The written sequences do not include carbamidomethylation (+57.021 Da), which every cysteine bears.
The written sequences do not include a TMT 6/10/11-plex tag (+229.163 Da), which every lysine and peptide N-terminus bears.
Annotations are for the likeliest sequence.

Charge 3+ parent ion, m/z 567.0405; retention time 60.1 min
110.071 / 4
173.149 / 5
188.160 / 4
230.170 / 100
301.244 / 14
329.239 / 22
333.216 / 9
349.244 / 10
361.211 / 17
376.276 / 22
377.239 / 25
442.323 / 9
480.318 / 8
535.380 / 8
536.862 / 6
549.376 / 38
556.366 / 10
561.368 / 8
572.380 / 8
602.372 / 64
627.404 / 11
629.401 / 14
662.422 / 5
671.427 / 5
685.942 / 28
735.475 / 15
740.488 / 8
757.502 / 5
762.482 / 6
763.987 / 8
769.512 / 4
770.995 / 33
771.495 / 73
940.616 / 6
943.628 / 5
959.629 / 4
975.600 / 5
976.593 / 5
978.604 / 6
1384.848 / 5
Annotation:
376.276: y(1)
602.372: y(3)
959.629: y(4)
480.318: y(4)++
536.862: y(5)++
572.380: y(6)++
629.401: y(7)++
685.942: y(8)++
329.239: b(1)
442.323: b(2)
556.366: b(3)
627.404: b(4)
740.488: b(5)
549.376: b(6)++
662.422: b(8)++
301.244: a(1)
561.368: prec-NH3+++
230.170: intact tag
First choice: VLNALKPEK
P(correct): 99%
Competing matches: none
Theoretical neutral mass: 1698.1012 Da
Precursor mass error: -0.9 ppm
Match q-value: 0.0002
Stretches of unproven order: P7-E8

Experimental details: Organisms in this study: Homo sapiens and Mus musculus. Sample conditions: method: TMT isobaric labelling, high pH reversed-phase fractionation, nanoLC-MS/MS DDA; fraction: fraction 7. Protease used: trypsin. Fragmentation by HCD.